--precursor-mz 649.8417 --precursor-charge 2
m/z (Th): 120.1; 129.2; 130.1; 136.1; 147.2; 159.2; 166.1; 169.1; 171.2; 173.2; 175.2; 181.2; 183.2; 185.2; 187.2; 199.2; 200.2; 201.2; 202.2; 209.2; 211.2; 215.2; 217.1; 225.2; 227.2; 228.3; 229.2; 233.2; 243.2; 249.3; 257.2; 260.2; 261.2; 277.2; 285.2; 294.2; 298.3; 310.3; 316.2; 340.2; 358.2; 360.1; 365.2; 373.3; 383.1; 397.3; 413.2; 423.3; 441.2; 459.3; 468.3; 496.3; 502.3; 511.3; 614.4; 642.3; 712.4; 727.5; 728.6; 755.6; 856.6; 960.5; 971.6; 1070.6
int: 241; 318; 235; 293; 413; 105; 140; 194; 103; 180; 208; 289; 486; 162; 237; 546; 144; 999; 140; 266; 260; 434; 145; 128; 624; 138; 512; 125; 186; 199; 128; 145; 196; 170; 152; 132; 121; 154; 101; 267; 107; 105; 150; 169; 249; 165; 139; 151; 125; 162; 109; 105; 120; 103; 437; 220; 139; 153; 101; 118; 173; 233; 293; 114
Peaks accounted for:
147.2,y1+ +K
260.2,y2+ +I
397.3,y3+ +H
511.3,y4+ +N
642.3,y5+ +M
755.6,y6+ +I
856.6,y7+ +T
971.6,y8+ +D
1070.6,y9+ +V
229.2,b2+ +EV
129.2,y1-H2O+
243.2,y2-NH3+
211.2,b2-H2O+
310.3,b3-H2O+
201.2,a2+
Call: EVVDTIMNHIK (0.99)
Modifications: none
Chemical formula: C56H95N15O18S
Mass error: -0.9 ppm
Explained intensity: 30%
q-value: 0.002
Source protein: Isocitrate dehydrogenase [NAD] subunit gamma, mitochondrial (410396, A0A7M7R6P0)
Neutral mass: 1297.669 Da

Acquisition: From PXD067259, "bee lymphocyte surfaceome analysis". Source species: Apis mellifera. The digest was prepared with trypsin. Run on Orbitrap Exploris 240, fragmented with HCD. Fragment m/z values are accurate only to about 0.5.